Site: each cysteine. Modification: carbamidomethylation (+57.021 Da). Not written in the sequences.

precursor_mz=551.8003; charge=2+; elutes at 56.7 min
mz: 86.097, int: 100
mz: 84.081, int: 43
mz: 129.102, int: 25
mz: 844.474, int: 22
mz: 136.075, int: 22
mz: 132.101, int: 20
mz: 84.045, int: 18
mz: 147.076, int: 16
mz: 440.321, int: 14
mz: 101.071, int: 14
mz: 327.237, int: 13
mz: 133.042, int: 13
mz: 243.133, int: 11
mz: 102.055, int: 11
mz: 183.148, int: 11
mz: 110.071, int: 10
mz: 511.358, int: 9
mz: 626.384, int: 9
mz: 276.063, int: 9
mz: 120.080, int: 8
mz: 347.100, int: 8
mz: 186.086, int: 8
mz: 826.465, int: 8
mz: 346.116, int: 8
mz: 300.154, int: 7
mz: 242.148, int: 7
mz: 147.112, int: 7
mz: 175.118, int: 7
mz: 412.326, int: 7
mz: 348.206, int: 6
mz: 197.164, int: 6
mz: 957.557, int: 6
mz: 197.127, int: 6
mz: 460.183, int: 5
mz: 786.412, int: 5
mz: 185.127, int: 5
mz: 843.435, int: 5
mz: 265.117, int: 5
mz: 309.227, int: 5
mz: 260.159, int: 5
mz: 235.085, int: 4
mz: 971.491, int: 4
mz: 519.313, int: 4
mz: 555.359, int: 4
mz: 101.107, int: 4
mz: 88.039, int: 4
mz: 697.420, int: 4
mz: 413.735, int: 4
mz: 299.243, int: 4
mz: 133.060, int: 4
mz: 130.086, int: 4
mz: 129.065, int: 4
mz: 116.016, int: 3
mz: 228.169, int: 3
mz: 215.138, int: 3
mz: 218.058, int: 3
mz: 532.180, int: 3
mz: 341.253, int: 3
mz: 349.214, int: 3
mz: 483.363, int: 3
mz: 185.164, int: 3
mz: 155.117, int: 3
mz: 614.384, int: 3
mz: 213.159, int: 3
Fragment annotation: 132.10 is y1 | 260.16 is y2 | 228.17 is b2 | 327.24 is b3 | 440.32 is b4 | 511.36 is b5 | 626.38 is b6 | 786.41 is b7 | 843.44 is b8 | 971.49 is b9 | 242.15 is y2-H2O | 243.13 is y2-NH3 | 300.15 is y3-NH3 | 460.18 is y4-NH3 | 309.23 is b3-H2O | 101.11 is a1 | 299.24 is a3 | 412.33 is a4 | 483.36 is a5 | 346.12 is internal-CGQ | 347.10 is internal-ADC | 84.05 is imm(Q-NH3) | 84.08 is imm(K-NH3) | 86.10 is imm(L/I) | 88.04 is imm(D) | 101.07 is imm(Q) | 133.04 is imm(C(cam))
Peptide call: KVVIADCGQL (prob. 0.99)
Mods: only the fixed ones
Calculated monoisotopic mass: 1101.5852 Da
Precursor mass error: +0.7 ppm
Intensity explained: 57%
Cleavages seen: 8 of 9
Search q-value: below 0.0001
Protein match: Peptidyl-prolyl cis-trans isomerase (LOC115592636, A0A671YKH6)
Species: Sparus aurata
Observed mass: 1101.586 Da
Order not shown by the fragments: K1-V2
Likely co-fragmented peptide: KLVTTATEIAG (2+, m/z 552.32): 147.08 is y2 | 341.25 is b3 | 614.38 is b6 | 844.47 is b8 | 957.56 is b9

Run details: Organism: Sparus aurata. enzyme=trypsin. Analysis was carried out on Q Exactive.